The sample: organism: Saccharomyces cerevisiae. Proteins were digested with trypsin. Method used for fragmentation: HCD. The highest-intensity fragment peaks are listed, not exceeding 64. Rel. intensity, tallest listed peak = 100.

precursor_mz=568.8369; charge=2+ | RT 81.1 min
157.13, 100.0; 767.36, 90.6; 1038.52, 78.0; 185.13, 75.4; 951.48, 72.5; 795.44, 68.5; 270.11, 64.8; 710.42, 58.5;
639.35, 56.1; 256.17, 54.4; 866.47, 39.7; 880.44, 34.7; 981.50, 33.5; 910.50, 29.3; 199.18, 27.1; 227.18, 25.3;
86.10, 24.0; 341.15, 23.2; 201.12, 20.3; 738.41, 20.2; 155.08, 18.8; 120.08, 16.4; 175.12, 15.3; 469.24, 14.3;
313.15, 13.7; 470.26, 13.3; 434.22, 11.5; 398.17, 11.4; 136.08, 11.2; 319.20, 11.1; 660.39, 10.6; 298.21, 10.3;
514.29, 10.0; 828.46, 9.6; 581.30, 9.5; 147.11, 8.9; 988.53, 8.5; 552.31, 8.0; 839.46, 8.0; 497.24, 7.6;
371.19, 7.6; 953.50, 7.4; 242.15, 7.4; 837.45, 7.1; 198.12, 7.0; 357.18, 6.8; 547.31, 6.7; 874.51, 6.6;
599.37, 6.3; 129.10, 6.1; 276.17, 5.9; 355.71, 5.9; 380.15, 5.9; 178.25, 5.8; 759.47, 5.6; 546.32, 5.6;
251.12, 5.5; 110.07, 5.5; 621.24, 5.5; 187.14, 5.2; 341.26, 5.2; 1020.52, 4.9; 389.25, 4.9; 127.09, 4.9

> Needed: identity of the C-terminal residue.
Arginine (R)

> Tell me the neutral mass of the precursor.
Neutral mass = 2 × (m/z − 1.00728) = 1135.659 Da.

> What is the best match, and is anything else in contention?
LLAEPVPEIR
ID confidence: 0.99

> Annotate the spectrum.
175.12 y1 +R, 514.29 y4 +PEI, 710.42 y6 +PV, 355.71 y6 2+, 839.46 y7 +E, 910.50 y8 +A, 227.18 b2 +LL, 298.21 b3 +A, 199.18 a2, 86.10 immonium L/I